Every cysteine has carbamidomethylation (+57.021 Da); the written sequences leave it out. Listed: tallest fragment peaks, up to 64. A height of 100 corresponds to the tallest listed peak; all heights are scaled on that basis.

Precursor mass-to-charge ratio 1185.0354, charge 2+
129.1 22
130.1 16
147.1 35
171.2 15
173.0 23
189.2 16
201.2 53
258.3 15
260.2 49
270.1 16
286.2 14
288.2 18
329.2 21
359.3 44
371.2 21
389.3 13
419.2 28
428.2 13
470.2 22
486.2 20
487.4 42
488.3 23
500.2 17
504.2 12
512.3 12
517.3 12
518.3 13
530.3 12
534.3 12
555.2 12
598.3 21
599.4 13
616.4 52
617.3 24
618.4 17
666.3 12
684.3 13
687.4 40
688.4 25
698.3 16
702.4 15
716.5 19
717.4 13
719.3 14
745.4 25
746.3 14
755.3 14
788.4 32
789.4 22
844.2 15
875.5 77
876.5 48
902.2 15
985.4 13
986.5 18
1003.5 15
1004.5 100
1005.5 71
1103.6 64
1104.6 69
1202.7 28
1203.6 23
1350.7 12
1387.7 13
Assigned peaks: [(147.1, "y1 +K"), (260.2, "y2 +L"), (359.3, "y3 +V"), (487.4, "y4 +Q"), (616.4, "y5 +E"), (687.4, "y6 +A"), (788.4, "y7 +T"), (875.5, "y8 +S"), (1004.5, "y9 +E"), (1103.6, "y10 +V"), (1202.7, "y11 +V"), (201.2, "b2 +AE"), (288.2, "b3 +S"), (389.3, "b4 +T"), (504.2, "b5 +D"), (129.1, "y1-18"), (470.2, "y4-17"), (598.3, "y5-18"), (986.5, "y9-18"), (270.1, "b3-18"), (371.2, "b4-18"), (486.2, "b5-18"), (902.2, "b9-17"), (1003.5, "b10-17"), (173.0, "a2"), (617.3, "y5 isotope"), (876.5, "y8 isotope"), (1005.5, "y9 isotope"), (1203.6, "y11 isotope")]
Peptide: AESTDDNGETM(ox)VVESTAEQVLK (99%)
Mods: oxidation on M11
Chemical formula: C95H157N25O43S
Calculated monoisotopic mass: 2368.0588 Da
Explained intensity: 63%
Specificity: one end was not made by the enzyme

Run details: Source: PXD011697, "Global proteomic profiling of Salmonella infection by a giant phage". The sample: organism: Salmonella enterica serovar Typhimurium; material: cells; medium: M9CA medium with glucose. Proteins were proteolysed with trypsin. Run on Orbitrap Fusion Lumos. Fragment masses are of low resolution, good to about 0.5 m/z.